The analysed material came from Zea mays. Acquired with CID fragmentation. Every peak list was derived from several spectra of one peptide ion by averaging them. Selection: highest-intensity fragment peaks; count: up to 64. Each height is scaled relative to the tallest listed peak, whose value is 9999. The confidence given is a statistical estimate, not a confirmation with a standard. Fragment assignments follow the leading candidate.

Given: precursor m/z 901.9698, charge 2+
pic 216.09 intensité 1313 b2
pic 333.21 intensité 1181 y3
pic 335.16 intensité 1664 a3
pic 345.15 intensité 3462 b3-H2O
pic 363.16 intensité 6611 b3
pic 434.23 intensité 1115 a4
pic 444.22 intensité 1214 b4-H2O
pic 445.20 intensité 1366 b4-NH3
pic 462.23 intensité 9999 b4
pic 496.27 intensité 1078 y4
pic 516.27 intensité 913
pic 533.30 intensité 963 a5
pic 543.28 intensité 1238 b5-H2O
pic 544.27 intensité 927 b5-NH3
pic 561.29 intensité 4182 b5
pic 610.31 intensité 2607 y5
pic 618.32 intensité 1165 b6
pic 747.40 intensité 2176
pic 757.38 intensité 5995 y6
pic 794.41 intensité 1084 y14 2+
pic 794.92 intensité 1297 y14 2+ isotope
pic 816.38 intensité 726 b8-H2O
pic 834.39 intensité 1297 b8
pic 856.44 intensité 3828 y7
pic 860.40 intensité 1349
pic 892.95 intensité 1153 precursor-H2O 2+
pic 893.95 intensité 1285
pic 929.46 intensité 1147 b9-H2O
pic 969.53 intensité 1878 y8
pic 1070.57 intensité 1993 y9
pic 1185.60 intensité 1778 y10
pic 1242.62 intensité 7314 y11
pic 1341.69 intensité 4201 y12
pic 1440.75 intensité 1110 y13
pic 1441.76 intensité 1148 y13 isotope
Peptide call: NTFVVGDTLVFNYVSK
P(correct): 0.99
Modifications: none | Elemental formula: C84H127N19O25 | Theoretical neutral mass: 1801.9251 Da